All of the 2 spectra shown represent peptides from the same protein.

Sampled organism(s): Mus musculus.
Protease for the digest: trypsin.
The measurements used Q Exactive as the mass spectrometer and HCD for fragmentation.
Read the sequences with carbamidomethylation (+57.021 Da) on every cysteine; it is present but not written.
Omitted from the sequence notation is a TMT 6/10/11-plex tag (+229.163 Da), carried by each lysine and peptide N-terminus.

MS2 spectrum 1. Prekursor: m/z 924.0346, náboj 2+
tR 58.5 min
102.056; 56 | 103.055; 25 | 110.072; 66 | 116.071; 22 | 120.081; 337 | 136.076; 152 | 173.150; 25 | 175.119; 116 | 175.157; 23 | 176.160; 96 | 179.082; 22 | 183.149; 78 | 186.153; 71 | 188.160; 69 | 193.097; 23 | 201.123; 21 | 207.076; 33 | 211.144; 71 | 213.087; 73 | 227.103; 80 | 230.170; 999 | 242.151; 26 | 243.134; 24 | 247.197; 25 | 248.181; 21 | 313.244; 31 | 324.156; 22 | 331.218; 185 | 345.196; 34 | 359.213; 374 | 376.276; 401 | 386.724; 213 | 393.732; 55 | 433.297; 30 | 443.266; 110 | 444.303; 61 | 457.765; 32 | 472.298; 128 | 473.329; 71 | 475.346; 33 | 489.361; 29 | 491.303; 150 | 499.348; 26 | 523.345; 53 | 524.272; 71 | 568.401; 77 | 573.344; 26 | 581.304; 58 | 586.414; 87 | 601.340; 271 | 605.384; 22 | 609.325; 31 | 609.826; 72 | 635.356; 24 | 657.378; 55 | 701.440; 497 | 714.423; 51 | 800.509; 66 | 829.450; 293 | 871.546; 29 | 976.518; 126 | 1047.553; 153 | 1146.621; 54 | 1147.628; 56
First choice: EIELDFAVPLKD
Conf.: almost certain, 99%
Lower-ranked matches: none
Annotation: 102.056 [imm E], 120.081 [imm F], 183.149 [PL-CO internal], 211.144 [PL internal], 230.170 [intact tag], 243.134 [IE internal], 331.218 [a1], 359.213 [b1], 444.303 [a2], 472.298 [b2], 491.303 [y2], 568.401 [PLK internal], 573.344 [a3], 601.340 [b3], 701.440 [y4], 714.423 [b4], 800.509 [y5], 829.450 [b5], 871.546 [y6], 976.518 [b6], 1047.553 [b7], 1146.621 [b8], 1147.628 [b8 isotope]

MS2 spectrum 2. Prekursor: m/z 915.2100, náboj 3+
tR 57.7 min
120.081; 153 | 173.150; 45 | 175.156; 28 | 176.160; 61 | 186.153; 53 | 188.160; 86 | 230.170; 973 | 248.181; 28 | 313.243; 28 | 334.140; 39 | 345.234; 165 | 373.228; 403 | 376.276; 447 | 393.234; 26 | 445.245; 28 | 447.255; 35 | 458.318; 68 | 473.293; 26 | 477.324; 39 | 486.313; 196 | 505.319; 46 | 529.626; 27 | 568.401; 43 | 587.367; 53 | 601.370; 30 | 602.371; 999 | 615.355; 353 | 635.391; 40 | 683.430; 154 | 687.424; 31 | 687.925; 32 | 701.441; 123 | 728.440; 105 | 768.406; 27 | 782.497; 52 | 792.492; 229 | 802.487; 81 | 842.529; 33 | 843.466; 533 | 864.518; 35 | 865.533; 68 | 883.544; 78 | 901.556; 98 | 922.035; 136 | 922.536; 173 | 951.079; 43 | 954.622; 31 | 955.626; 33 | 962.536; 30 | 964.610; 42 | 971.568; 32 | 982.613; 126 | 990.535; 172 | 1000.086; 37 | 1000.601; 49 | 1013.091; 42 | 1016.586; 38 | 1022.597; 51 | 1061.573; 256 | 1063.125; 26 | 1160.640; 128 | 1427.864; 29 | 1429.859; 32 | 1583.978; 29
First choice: E[Methyl]IELDFAVPLKDVTVPEK
Conf.: highly likely, 90%
Lower-ranked matches: none
Annotation: 120.081 [imm F], 230.170 [intact tag], 334.140 [DFA internal], 345.234 [a1], 373.228 [b1], 376.276 [y1], 393.234 [y5-NH3^2+], 458.318 [a2], 473.293 [KD internal], 486.313 [b2], 505.319 [y2], 568.401 [PLK internal], 602.371 [y3], 615.355 [b3], 683.430 [y4-H2O], 687.424 [y8^2+], 687.925 [y8^2+ isotope], 701.441 [y4], 728.440 [b4], 782.497 [PLKDV internal], 792.492 [y10^2+], 802.487 [y5], 843.466 [b5], 864.518 [b11^2+], 883.544 [y6-H2O], 901.556 [y6], 922.035 [b12^2+], 922.536 [b12^2+ isotope], 951.079 [y13^2+], 962.536 [a6], 971.568 [b13^2+], 990.535 [b6], 1000.086 [y14-NH3^2+], 1013.091 [b14-H2O^2+], 1016.586 [y7], 1061.573 [b7], 1160.640 [b8], 1583.978 [y10]

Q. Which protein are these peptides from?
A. Titin (Ttn, A2ASS6).